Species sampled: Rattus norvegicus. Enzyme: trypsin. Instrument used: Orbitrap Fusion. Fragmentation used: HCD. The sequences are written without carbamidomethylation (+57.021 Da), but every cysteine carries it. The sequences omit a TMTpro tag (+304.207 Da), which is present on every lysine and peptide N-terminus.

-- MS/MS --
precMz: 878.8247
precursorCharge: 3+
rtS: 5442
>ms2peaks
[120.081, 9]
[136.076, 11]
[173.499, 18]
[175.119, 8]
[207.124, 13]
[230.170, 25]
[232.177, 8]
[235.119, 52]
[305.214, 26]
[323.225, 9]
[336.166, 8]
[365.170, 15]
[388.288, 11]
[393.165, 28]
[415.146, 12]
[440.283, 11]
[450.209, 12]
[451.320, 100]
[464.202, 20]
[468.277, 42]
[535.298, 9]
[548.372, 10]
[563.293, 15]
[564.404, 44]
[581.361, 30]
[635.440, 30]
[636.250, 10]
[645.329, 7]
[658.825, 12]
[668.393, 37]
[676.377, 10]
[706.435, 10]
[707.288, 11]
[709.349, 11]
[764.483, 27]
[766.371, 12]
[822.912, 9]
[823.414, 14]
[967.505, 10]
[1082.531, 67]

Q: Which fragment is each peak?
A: 136.076 = immonium Y, 207.124 = internal PH-CO, 235.119 = internal PH, 305.214 = whole tag, 336.166 = internal PHT, 415.146 = internal PSDD, 440.283 = a1+, 450.209 = internal PHTN, 451.320 = y1+, 468.277 = b1+, 563.293 = internal PHTNL, 564.404 = y2+, 581.361 = b2+, 635.440 = y3+, 658.825 = b9++, 668.393 = b3+, 676.377 = internal PHTNLL, 709.349 = b10++, 764.483 = y4+, 766.371 = b11++, 822.912 = b12++, 823.414 = b12++ 13C, 967.505 = b6+, 1082.531 = b7+

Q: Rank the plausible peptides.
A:
  YISPSDDPHTNLLIEAIK | 0.99

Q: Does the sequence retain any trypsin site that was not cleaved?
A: There are none.